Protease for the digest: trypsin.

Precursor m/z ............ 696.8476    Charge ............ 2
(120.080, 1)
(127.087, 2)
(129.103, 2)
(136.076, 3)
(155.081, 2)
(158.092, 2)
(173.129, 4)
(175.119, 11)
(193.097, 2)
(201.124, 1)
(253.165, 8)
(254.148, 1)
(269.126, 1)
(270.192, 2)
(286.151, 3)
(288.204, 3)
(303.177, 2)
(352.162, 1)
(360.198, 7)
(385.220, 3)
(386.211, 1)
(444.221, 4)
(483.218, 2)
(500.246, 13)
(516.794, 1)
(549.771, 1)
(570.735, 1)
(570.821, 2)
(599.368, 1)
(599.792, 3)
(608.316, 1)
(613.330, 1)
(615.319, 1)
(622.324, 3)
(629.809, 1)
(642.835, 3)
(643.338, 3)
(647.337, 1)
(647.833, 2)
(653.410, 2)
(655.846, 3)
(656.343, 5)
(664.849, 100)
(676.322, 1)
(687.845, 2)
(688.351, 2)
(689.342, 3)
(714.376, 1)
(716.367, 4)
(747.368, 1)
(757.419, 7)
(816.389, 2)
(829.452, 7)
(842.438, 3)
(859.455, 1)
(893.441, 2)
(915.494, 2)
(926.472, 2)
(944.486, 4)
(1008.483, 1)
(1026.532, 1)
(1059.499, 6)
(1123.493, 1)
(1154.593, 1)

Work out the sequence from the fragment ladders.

Neutral mass 1391.681 Da (precursor m/z 696.8476, 2+).

y ladder as read from the C-terminus, with water plus a proton (19.018) as the base:
y1 175.119: +156.101 = R
y2 303.177: +128.058 = Q
y? 893.441: +590.264 = a stretch that the mass alone does not identify
y? 1008.483: +115.042 = D
y? 1123.493: +115.010 = D
MH+ exceeds the last y ion by 269.19, corresponding to possibly L/I + R (order not shown)

b series | from N-terminus | start H+ (1.007):
b2 270.192: +269.185 = possibly L/I + R (order not shown)
b3 385.220: +115.028 = D
b4 500.246: +115.026 = D
b5 613.330: +113.084 = L/I
b6 714.376: +101.046 = T
b7 842.438: +128.062 = Q

b 842.438 plus y 303.177 differs from the neutral mass plus two protons by 248.08 = possibly M(+15.99) + T (order not shown)

Sequence with mass gaps: [269.185]DDLTQ[248.08]QR. L = Leu or Ile.

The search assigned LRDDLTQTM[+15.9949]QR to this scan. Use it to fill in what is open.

LR weighs 269.185, for the gap of 269.185.
TM[+15.9949] weighs 248.083, for the gap of 248.08.
Total: 1391.683 Da calculated, 1391.681 Da from the precursor.

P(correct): 99%
Fragment matches: 175.119 is y1, 303.177 is y2, 893.441 is y7, 1008.483 is y8, 1123.493 is y9, 270.192 is b2, 385.220 is b3, 500.246 is b4, 613.330 is b5, 714.376 is b6, 842.438 is b7, 158.092 is y1-NH3, 286.151 is y2-NH3, 615.319 is y5-CH4SO, 716.367 is y6-CH4SO, 829.452 is y7-CH4SO, 944.486 is y8-CH4SO, 1059.499 is y9-CH4SO, 253.165 is b2-NH3, 483.218 is b4-NH3, 664.849 is precursor-CH4SO^2+, 687.845 is precursor-H2O^2+, 688.351 is precursor-H2O^2+ iso1